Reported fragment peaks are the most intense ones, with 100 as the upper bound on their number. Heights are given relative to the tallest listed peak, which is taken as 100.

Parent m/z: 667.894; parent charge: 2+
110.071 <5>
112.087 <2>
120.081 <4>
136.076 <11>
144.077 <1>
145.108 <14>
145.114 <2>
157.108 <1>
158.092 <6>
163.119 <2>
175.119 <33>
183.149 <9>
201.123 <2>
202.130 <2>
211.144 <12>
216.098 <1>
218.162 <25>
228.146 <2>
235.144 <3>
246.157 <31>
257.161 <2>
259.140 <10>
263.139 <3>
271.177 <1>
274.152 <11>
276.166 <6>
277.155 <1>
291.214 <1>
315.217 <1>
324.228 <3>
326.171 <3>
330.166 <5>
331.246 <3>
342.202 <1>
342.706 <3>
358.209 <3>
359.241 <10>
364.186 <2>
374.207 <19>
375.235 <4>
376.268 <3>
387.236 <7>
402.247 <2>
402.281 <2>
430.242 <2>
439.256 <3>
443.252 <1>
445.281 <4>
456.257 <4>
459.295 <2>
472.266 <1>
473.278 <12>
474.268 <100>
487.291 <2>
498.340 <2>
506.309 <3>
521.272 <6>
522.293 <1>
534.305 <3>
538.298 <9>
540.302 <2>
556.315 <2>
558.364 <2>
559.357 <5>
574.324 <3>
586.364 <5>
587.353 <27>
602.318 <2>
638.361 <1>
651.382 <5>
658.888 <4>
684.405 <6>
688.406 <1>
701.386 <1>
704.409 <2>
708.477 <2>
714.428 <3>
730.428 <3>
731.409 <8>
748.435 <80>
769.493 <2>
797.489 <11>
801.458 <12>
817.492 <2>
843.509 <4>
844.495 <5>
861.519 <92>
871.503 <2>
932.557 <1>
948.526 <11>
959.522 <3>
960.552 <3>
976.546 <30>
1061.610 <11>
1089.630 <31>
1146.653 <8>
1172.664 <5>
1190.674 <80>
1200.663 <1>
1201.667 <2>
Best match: [iTRAQ4plex]-TLDLPIYVTR [secure]
Modifications: an iTRAQ 4-plex tag on the N-terminus; Formula: C59[13C]3H103N14[15N]O17; Matched intensity: 74%; Backbone bonds with an ion: 9 of 9; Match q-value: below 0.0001; Source protein: Coatomer subunit alpha (Copa, Q8CIE6); Order not fixed by the main ion series: none
Labelled peaks: b3 = 474.268; y7 = 861.519; y6 = 748.435; y1 = 175.119; b1 = 246.157; y9 = 1089.630; y8 = 976.546; b4 = 587.353; a1 = 218.162; internal PIY = 374.207; intact tag = 145.108; internal PIYV = 473.278; internal LP = 211.144; imm Y = 136.076; b6 = 797.489; y2-NH3 = 259.140; b2 = 359.241; internal LP-CO = 183.149; y4 = 538.298; y6-NH3 = 731.409; b5 = 684.405; y2 = 276.166; y4-NH3 = 521.272; y1-NH3 = 158.092; a4 = 559.357; y7-NH3 = 844.495; y5 = 651.382; p-H2O++ = 658.888; b3-H2O = 456.257; y3 = 375.235; y7-H2O = 843.509; internal LDLP = 439.256; internal YV = 263.139; internal PIYVT = 574.324; a2 = 331.246; y6-H2O = 730.428; y8-NH3 = 959.522; y3-NH3 = 358.209; b7 = 960.552; internal DLP = 326.171; internal LPI = 324.228; internal YV-CO = 235.144; internal LPIY = 487.291; internal VT = 201.123; internal YVT = 364.186; imm R-NH3 = 112.087; a6 = 769.493; internal LDL = 342.202; internal IY = 277.155; y1-H2O = 157.108; a7 = 932.557

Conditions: The sample under study is from Mus musculus. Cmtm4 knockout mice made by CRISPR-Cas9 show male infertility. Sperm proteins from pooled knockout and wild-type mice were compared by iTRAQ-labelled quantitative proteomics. For digestion, trypsin was used. Analysis was carried out on Q Exactive.